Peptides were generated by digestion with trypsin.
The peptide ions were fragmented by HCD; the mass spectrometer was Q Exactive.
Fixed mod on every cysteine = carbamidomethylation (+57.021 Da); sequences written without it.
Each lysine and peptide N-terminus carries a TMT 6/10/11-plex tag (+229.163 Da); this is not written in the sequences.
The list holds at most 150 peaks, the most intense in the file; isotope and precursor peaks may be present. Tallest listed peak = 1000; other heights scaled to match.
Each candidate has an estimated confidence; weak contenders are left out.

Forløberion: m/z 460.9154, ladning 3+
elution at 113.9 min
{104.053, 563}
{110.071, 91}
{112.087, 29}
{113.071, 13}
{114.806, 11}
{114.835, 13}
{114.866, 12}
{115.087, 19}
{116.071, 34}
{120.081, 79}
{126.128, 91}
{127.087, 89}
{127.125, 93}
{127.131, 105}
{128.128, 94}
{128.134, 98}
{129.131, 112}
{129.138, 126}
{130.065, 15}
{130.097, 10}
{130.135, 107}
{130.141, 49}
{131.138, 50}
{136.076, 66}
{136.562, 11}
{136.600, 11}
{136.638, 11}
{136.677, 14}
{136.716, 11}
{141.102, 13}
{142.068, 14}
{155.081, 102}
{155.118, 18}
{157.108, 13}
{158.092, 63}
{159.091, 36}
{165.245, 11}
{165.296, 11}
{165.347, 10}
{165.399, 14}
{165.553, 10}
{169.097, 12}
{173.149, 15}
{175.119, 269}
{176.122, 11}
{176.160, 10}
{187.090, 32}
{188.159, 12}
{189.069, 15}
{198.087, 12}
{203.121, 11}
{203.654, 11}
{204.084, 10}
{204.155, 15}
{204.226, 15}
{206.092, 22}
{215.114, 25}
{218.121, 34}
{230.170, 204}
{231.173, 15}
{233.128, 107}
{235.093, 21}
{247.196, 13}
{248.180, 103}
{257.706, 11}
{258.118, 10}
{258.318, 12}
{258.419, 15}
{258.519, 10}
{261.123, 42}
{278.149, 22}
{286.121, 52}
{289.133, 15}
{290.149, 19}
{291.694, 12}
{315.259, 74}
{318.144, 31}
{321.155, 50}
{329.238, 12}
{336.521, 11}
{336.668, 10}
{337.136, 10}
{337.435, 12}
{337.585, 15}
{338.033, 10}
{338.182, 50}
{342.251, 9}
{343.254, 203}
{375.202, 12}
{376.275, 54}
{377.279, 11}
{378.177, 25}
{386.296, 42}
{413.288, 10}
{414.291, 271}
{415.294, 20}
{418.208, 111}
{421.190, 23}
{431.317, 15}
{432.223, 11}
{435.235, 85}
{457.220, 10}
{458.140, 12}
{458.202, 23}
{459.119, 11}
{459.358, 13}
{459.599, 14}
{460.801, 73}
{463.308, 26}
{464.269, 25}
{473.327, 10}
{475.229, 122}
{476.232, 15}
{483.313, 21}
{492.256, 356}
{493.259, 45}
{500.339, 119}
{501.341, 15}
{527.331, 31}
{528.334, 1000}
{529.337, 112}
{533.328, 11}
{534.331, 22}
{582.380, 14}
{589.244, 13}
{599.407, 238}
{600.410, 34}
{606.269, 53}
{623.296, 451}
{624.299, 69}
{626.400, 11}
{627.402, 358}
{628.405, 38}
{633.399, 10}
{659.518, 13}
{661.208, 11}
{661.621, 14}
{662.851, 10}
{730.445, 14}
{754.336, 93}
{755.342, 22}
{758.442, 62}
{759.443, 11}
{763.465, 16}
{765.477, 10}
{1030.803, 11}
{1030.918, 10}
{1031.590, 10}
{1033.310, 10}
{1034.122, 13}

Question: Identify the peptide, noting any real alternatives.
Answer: LANVMMGPYR (prob. 99%)

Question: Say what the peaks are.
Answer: 528.33 -> b3, 104.05 -> imm. M, 623.30 -> y5, 627.40 -> b4, 492.26 -> y4, 414.29 -> b2, 175.12 -> y1, 599.41 -> a4, 230.17 -> tag ion, 343.25 -> b1, 129.14 -> reporter ion, 475.23 -> y4-NH3, 500.34 -> a3, 129.13 -> reporter ion, 529.34 -> b3 iso1, 418.21 -> y3-NH3, 233.13 -> int(PY-CO), 130.14 -> reporter ion, 127.13 -> reporter ion, 155.08 -> int(GP), 128.13 -> reporter ion, 128.13 -> reporter ion, 127.13 -> reporter ion, 754.34 -> y6, 126.13 -> reporter ion, 127.09 -> int(GP-CO), 435.24 -> y3, 315.26 -> a1, 624.30 -> y5 iso1, 136.08 -> imm. Y, 158.09 -> y1-NH3, 758.44 -> b5, 606.27 -> y5-NH3, 286.12 -> int(MGP), 131.14 -> reporter ion, 338.18 -> y2, 321.16 -> y2-NH3, 130.14 -> reporter ion, 493.26 -> y4 iso1, 261.12 -> int(PY), 386.30 -> a2, 628.41 -> b4 iso1, 218.12 -> y3 2+, 600.41 -> a4 iso1, 318.14 -> int(GPY), 112.09 -> imm. R-NH3, 755.34 -> y6 iso1, 415.29 -> b2 iso1, 501.34 -> a3 iso1, 231.17 -> tag ion iso1, 189.07 -> int(MG), 476.23 -> y4-NH3 iso1, 730.45 -> a5, 157.11 -> y1-H2O, 759.44 -> b5 iso1, 176.12 -> y1 iso1

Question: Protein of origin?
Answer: Vinculin (Vcl, Q64727), residues 529 to 538.

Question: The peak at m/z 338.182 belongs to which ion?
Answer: The peak at m/z 338.182 belongs to y2, i.e. the last 2 residues (YR), charge 1+.

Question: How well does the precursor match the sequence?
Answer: The calculated m/z equals 460.9158; accordingly, the error equals -0.9 ppm.

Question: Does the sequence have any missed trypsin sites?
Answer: No missed sites.